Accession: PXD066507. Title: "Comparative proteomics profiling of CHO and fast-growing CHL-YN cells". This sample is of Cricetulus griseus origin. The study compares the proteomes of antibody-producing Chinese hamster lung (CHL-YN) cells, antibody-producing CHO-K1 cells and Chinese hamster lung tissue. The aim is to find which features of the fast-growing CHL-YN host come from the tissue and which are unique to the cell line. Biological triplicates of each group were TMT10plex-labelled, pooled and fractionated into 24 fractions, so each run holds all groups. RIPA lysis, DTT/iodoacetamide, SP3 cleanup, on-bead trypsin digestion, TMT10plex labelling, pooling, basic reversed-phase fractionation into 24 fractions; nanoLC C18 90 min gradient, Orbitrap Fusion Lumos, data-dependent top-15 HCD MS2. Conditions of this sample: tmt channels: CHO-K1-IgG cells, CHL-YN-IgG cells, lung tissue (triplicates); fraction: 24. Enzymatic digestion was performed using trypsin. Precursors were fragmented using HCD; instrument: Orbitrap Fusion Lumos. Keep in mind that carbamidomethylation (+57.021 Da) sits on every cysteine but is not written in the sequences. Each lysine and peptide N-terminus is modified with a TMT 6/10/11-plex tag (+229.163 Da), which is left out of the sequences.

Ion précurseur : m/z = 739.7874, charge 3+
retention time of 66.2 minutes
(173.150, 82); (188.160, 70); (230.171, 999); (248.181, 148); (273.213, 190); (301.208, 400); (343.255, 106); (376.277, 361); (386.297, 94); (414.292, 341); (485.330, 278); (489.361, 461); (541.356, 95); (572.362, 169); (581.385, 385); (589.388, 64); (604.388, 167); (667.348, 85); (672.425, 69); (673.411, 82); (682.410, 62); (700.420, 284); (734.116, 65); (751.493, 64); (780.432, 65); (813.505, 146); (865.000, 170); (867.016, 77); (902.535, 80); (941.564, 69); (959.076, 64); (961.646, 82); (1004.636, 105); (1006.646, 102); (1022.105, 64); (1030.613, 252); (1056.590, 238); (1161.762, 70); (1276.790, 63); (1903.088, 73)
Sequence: ALASQLQDSLKDLK
Reliability: almost certain
PTMs: only the fixed ones
Molecular formula: C90[13C]12H176N21[15N]3O29
Precursor error: +2.5 ppm
Intensity explained: 80%
Cleavages seen: 12 of 13
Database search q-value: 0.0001
Order taken from the database: S9-L10
Peak assignments: 230.171 is intact tag | 273.213 is a(1) | 301.208 is b(1) | 376.277 is y(1) | 386.297 is a(2) | 414.292 is b(2) | 485.330 is b(3) | 489.361 is y(2) | 572.362 is b(4) | 581.385 is y(6)²⁺ | 604.388 is y(3) | 672.425 is a(5) | 673.411 is DSLK internal | 682.410 is b(5)-H2O | 700.420 is b(5) | 734.116 is p-NH3³⁺ | 813.505 is b(6) | 865.000 is b(12)²⁺ | 867.016 is y(11)²⁺ | 902.535 is y(12)²⁺ | 941.564 is b(7) | 959.076 is y(13)²⁺ | 961.646 is y(4) | 1056.590 is b(8) | 1161.762 is y(6) | 1276.790 is y(7)